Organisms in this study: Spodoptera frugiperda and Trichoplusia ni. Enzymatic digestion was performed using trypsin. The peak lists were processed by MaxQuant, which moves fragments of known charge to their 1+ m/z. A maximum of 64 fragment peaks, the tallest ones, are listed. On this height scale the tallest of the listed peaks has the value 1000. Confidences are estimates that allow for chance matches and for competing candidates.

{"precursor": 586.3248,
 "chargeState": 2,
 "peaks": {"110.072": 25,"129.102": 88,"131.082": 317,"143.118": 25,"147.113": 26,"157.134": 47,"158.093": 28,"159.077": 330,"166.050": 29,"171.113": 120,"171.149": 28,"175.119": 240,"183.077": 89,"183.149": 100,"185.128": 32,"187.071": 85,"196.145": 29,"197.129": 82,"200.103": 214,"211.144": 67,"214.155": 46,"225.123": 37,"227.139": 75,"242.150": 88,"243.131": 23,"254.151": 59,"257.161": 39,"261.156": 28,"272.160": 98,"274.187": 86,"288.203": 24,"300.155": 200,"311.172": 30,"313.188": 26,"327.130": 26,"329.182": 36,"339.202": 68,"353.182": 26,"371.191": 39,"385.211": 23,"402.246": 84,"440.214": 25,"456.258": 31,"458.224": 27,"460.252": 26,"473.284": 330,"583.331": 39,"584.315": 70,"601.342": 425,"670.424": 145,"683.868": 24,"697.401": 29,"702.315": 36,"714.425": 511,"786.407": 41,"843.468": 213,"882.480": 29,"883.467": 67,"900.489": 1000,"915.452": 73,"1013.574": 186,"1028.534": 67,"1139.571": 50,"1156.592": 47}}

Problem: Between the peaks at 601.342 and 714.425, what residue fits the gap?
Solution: The gap comes to 113.083. The residue that fits is leucine or isoleucine (L/I), residue mass 113.084.

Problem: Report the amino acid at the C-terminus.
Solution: R, that is, arginine.

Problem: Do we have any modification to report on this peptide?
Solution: No modifications to list.

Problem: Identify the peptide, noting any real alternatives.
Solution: {"SALGELQAQVR": "99%"}

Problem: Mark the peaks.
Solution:
- 131.082: a2+
- 143.118: internal LG-CO
- 157.134: internal AL-CO
- 158.093: y1-NH3+
- 159.077: b2+
- 171.113: internal LG
- 175.119: y1+
- 185.128: internal AL
- 187.071: internal GE
- 200.103: internal QA
- 214.155: internal LQ-CO
- 242.150: internal LQ
- 254.151: b3-H2O+
- 257.161: y2-NH3+
- 272.160: b3+
- 274.187: y2+
- 300.155: internal LGE
- 311.172: b4-H2O+
- 313.188: internal LQA
- 329.182: b4+
- 353.182: internal ELQ-H2O
- 371.191: internal ELQ
- 402.246: y3+
- 440.214: b5-H2O+
- 456.258: y4-NH3+
- 458.224: b5+
- 473.284: y4+
- 584.315: y5-NH3+
- 601.342: y5+
- 697.401: y6-NH3+
- 714.425: y6+
- 843.468: y7+
- 882.480: y8-H2O+
- 883.467: y8-NH3+
- 900.489: y8+
- 1013.574: y9+

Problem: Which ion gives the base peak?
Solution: The ion at m/z 900.489 is y8+, corresponding to the last 8 residues (GELQAQVR), charge 1+.

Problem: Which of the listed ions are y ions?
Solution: y1, y2, y3, y4, y5, y6, y7, y8 and y9.

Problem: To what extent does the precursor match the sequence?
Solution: -0.5 ppm, based on a calculated m/z of 586.3251.

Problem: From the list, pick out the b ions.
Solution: b2, b3, b4 and b5.